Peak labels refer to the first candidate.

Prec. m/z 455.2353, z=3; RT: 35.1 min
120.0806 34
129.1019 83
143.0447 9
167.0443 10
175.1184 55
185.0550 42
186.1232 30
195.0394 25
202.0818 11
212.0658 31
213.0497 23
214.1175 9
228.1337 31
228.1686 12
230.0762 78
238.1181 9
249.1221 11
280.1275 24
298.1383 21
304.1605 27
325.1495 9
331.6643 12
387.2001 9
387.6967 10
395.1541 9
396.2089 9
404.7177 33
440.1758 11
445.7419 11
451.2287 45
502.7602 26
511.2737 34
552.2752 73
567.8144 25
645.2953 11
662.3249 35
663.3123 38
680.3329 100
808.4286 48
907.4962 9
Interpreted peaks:
y(5)	680.3329
b(2)	230.0762
y(4)	552.2752
y(1)	175.1184
y(6)	808.4286
y(3)	451.2287
y(5)-NH3	663.3123
y(5)-H2O	662.3249
imm. F	120.0806
y(8)++	511.2737
y(6)++	404.7177
b(2)-H2O	212.0658
int NI	228.1337
int NV-CO	186.1232
y(2)	304.1605
y(8)-NH3++	502.7602
y(9)++	567.8144
b(2)-NH3	213.0497
y(5)-H2O++	331.6643
int VK	228.1686
int TF	249.1221
b(4)-NH3	440.1758
a(2)	202.0818
y(7)-NH3++	445.7419
y(6)-NH3++	396.2089
b(3)-H2O	325.1495
int NV	214.1175
y(7)	907.4962
Peptide call: DNINVKQTFER [very strong]
Mods: none; Formula: C58H94N18O20; Calculated monoisotopic mass: 1362.6892 Da; Matched intensity: 77%; Cleavages seen: 9 of 10; Observed mass: 1362.684 Da

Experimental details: The origin of the sample is Homo sapiens. Proteolysis was carried out with trypsin. Acquired with HCD fragmentation.